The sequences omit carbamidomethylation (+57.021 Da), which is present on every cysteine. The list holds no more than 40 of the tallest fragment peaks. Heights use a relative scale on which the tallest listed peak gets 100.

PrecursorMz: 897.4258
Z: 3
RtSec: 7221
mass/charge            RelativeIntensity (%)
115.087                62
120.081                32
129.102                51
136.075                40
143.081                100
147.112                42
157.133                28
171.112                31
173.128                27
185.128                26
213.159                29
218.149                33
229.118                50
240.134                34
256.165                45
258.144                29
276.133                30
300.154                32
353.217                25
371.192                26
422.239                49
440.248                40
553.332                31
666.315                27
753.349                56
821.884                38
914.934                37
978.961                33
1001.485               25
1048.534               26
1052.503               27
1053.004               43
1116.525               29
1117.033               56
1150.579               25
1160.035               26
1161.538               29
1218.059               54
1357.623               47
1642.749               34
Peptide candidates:
  AALDSGAFQSVWVSTDHDEIENVAK at M+1 (high)
  AALDSGAFQ(+0.98)SVWVSTDHDEIENVAK (very low)
The extra dalton could be deamidation or an isotope peak.
Mods: none
Matched intensity: 64%
Bond coverage: 11 of 24
Measured neutral mass: 2689.256 Da (M+1 peak)
Identified fragments, assuming the first: a2 at 115.087, immonium F at 120.081, y1-H2O at 129.102, b2 at 143.081, y1 at 147.112, int AL-CO at 157.133, int VA at 171.112, int AL at 185.128, y2 at 218.149, int LD at 229.118, b3 at 256.165, int FQ at 276.133, int ALD at 300.154, b4 at 371.192, y14^2 at 821.884, y16^2 at 914.934, y17^2 at 978.961, y18^2 at 1052.503, y18^2 13C at 1053.004, y20^2 at 1116.525, y20^2 13C at 1117.033, y21^2 at 1160.035, y12 at 1357.623, y14 at 1642.749

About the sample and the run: Species: Homo sapiens. Sample details: method: strong cation exchange fractionation; extract: strong cation exchange peptide fraction; fraction: SCX fraction 5. The digest was prepared with trypsin. The experiment used HCD for fragmentation.